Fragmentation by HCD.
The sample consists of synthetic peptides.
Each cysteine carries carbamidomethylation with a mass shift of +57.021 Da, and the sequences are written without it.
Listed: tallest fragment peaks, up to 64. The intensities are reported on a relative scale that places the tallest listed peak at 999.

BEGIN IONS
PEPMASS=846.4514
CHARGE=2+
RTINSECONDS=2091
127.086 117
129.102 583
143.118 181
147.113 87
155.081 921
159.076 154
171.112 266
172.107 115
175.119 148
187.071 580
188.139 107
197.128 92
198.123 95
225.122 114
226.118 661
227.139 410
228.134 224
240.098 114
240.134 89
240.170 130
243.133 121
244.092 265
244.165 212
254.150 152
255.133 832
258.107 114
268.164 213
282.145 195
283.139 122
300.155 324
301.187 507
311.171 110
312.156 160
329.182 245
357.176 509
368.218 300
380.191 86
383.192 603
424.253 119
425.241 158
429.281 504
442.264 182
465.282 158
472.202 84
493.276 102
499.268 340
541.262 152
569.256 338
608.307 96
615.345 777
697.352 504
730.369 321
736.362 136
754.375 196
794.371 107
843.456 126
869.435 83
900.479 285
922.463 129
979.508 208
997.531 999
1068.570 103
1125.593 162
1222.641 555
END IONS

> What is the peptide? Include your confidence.
GELGLPGAPGIDGEKGPK
P(correct): 0.99

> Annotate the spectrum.
147.113 → y1
244.165 → y2
301.187 → y3
429.281 → y4
615.345 → y6
730.369 → y7
843.456 → y8
900.479 → y9
997.531 → y10
499.268 → y10++
1068.570 → y11
1125.593 → y12
1222.641 → y13
187.071 → b2
300.155 → b3
357.176 → b4
129.102 → y1-H2O
227.139 → y2-NH3
282.145 → b3-H2O
159.076 → a2
329.182 → a4
127.086 → PG-CO internal
143.118 → LG-CO internal
155.081 → PG internal
171.112 → LG internal
225.122 → EL-H2O internal
226.118 → PGA internal
243.133 → EL internal
268.164 → GLP internal
283.139 → GAPG internal
380.191 → PGAPG internal
383.192 → PGID internal
493.276 → PGAPGI internal
569.256 → PGIDGE internal

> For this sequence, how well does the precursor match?
The deviation from the calculated m/z of 846.4518 is -0.4 ppm.

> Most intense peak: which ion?
m/z: 997.531 | Ion: y10 | Description: the last 10 residues (PGIDGEKGPK), charge 1+

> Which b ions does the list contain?
b2, b3 and b4.

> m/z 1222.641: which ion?
The ion at m/z 1222.641 is y13, corresponding to the last 13 residues (PGAPGIDGEKGPK), charge 1+.